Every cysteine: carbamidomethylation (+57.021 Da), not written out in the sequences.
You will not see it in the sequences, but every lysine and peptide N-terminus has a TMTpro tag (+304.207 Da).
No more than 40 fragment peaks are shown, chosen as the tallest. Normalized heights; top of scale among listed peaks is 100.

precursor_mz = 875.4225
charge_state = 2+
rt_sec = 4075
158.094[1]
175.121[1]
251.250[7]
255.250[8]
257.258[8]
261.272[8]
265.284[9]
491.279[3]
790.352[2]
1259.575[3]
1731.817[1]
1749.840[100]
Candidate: ADPLSGDCQPETR 90%
Modifications: only the fixed ones; Elemental formula: C65[13C]7H117N19[15N]2O27S; Theoretical neutral mass: 1748.8324 Da; Error: -1.1 ppm; Cleavages seen: 3 of 12; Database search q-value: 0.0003; Precursor neutral mass: 1748.830 Da
Fragment assignments: {"1749.840": "parent", "491.279": "b2", "1259.575": "y11", "790.352": "y6", "175.121": "y1", "158.094": "y1-NH3"}

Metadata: Species: Cricetulus griseus. Sample details: run type: fraction series; strain: CHO-K1 GS; material: cells; extract: tryptic peptides, high pH reversed-phase fraction; fraction: fraction 1. Protein digestion was performed with trypsin. Instrument = timsTOF Pro.